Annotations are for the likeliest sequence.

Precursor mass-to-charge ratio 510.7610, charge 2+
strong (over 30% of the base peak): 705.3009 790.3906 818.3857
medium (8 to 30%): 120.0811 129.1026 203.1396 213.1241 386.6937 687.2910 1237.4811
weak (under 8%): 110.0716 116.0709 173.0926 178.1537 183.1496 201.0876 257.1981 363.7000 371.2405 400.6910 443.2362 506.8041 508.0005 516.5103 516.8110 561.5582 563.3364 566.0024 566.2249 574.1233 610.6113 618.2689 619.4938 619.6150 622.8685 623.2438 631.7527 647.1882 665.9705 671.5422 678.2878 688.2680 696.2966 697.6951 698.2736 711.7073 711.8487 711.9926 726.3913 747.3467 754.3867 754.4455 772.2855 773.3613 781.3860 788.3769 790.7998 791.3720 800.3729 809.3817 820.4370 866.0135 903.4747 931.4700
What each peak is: a2+ = 173.0926 | b2+ = 201.0876 | y2+ = 203.1396 | b7-H2O++ = 400.6910 | b5+ = 618.2689 | b6-H2O+ = 687.2910 | b6-NH3+ = 688.2680 | b6+ = 705.3009 | b7-CH4SO+ = 754.3867 | a7+ = 790.3906 | b7-H2O+ = 800.3729 | b7+ = 818.3857 | y7+ = 820.4370 | a8+ = 903.4747 | b8+ = 931.4700
Leading candidate: AEM[+15.9949]RNSILA
Reliability: confident
Mods: oxidation on M3
Calculated monoisotopic mass: 1019.5070 Da
Bonds covered: 5 of 8
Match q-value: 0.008
Species: Homo sapiens
Neutral mass: 1019.507 Da
Order not fixed by the main ion series: A1-E2, M3-N5

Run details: The specimen is from Homo sapiens. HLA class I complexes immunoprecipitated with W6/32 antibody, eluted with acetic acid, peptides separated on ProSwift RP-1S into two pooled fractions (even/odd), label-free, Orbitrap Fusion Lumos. Experimental condition: strain: HCT116; material: colon cancer cells. Enzyme field: none; sample not digested. Instrument: Orbitrap Fusion Lumos.